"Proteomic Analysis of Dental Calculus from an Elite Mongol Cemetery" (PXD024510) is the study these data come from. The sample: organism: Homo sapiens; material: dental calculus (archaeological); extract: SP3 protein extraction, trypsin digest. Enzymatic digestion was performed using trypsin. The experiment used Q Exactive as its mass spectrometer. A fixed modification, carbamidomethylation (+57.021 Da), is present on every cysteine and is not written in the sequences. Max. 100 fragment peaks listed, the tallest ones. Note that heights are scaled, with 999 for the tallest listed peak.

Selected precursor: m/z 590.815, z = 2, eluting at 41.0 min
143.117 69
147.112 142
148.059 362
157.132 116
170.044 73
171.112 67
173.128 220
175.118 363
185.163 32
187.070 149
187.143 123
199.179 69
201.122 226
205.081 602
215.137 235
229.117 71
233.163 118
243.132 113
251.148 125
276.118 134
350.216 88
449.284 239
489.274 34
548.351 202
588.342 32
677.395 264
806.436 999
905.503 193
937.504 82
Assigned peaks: 148.059: y1 +E | 205.081: y2 +G | 276.118: y3 +A | 251.148: b2 +HL | 350.216: b3 +V | 449.284: b4 +V | 548.351: b5 +V | 677.395: b6 +E | 806.436: b7 +E | 905.503: b8 +V | 187.070: y2-H2O | 143.117: int(VA-CO) | 171.112: int(VA) | 201.122: int(VE-CO) | 229.117: int(VE)
Candidate sequences:
  HLVVVEEVAGE (0.99)
PTMs: none
Elemental formula: C52H85N13O18
Calculated mass: 1179.6136 Da
Share of listed intensity explained: 68%
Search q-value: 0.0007
Order not fixed by the main ion series: H1-L2